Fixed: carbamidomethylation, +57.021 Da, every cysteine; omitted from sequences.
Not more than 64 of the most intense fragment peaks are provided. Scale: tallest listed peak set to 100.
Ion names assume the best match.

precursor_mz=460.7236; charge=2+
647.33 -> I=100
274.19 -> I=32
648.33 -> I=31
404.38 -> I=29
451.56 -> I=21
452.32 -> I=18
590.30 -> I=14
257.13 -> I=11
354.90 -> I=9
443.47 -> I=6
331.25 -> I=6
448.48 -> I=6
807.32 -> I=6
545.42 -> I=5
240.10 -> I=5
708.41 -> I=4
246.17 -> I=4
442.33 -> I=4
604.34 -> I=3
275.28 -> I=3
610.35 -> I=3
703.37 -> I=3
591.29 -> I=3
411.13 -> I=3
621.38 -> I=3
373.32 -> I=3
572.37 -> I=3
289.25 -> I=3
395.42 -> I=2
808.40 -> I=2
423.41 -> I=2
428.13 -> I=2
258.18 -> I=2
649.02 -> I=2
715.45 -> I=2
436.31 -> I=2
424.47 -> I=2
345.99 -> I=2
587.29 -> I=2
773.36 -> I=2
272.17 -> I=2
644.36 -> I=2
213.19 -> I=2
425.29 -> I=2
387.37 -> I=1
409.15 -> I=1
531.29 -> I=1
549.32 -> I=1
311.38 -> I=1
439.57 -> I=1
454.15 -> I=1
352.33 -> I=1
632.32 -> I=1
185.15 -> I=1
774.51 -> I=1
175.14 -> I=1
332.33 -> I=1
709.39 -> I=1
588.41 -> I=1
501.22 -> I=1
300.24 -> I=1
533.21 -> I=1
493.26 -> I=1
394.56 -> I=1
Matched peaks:
a2	246.17
b2-NH3	257.13
b2	274.19
y2	289.25
b3	331.25
y7++	404.38
b4-NH3	411.13
prec-H2O++	451.56
y5-H2O	572.37
y5	590.30
y5 M+1	591.29
a6	604.34
y6	647.33
y6 M+1	648.33
y7	807.32
y7 M+1	808.40
Plausible peptides: {"ICGPGFNR": "very strong, 99%"}
Molecular formula: C39H61N13O11S; Monoisotopic mass: 919.4334 Da; Bonds covered: 4 of 7; Neutral mass: 919.433 Da; Residues whose order the peaks leave open: P4-F6, N7-R8

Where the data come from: The sample material stems from Magallana gigas. Conditions of this sample: material: gill mitochondria; extract: phosphoprotein-enriched mitochondrial proteins. Protease used: trypsin. Note that fragmentation was by CID. Low-resolution MS/MS; allow 0.5 m/z on fragment masses.